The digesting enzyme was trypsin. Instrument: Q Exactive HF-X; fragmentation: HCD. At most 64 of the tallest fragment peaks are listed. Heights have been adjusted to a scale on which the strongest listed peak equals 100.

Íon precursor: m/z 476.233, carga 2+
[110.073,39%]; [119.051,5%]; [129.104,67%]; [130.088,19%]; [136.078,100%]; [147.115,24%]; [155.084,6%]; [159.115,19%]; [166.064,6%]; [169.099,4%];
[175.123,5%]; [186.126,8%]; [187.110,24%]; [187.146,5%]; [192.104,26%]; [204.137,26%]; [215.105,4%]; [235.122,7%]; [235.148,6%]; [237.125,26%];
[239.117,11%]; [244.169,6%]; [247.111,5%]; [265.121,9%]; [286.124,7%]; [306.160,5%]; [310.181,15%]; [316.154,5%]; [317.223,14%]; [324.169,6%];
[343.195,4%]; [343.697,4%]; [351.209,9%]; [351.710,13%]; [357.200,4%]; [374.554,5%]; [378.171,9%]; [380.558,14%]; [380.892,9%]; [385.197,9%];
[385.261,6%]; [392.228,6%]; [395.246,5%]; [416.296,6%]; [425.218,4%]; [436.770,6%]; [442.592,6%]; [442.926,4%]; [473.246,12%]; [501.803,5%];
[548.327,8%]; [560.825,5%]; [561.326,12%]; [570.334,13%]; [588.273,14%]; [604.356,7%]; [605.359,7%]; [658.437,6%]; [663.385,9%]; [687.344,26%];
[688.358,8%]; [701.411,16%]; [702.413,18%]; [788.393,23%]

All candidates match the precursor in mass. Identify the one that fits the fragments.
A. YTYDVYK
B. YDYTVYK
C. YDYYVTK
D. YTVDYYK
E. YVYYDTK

Candidate D, YTVDYYK. b and y ions that find a matching peak: 5 for A, 3 for B, 2 for C, 7 for D and 2 for E.

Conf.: 99%
Ion assignments: 129.104 (y1-H2O) | 130.088 (y1-NH3) | 136.078 (immonium Y) | 147.115 (y1) | 237.125 (a2) | 247.111 (b2-H2O) | 265.121 (b2) | 286.124 (y4-NH3^2) | 310.181 (y2) | 316.154 (internal TVD) | 378.171 (internal VDY) | 473.246 (y3) | 588.273 (y4) | 687.344 (y5) | 788.393 (y6)